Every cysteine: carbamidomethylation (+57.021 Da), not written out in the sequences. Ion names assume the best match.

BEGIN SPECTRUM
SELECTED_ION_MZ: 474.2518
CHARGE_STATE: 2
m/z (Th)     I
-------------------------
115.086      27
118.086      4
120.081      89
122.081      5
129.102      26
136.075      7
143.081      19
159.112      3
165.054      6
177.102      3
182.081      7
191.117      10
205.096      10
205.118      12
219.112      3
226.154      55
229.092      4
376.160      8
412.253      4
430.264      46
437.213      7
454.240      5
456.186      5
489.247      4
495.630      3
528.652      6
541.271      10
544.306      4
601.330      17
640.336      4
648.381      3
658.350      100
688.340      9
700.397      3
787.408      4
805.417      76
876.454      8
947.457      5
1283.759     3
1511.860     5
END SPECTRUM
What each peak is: 118.086 -> y1 +V, 205.118 -> y2 +S, 430.264 -> y4 +PK, 544.306 -> y5 +N, 601.330 -> y6 +G, 658.350 -> y7 +G, 805.417 -> y8 +F, 876.454 -> y9 +A, 143.081 -> b2 +AA, 412.253 -> y4-H2O, 640.336 -> y7-H2O, 787.408 -> y8-H2O, 115.086 -> a2, 177.102 -> internal FG-CO, 191.117 -> internal AF-CO, 205.096 -> internal FG, 219.112 -> internal AF, 226.154 -> internal PK, 229.092 -> internal GGN, 376.160 -> internal FGGN, 120.081 -> imm(F)
Peptide: AAFGGNPKSV, confident, 99%
Modifications: none
Chemical formula: C42H66N12O13
Cleavages seen: 8 of 9

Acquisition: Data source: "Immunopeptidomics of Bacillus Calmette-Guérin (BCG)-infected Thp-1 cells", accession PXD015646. Conditions of this sample: organism: Homo sapiens infected with Mycobacterium bovis BCG; strain: THP-1; material: macrophage-like cells (PMA-differentiated); treatment: infection with BCG-GFP; extract: HLA class I-bound peptides (W6/32 immunoprecipitation); fraction: pooled odd HPLC fractions. The peptides were analyzed without enzymatic digestion. MS instrument: Orbitrap Fusion Lumos.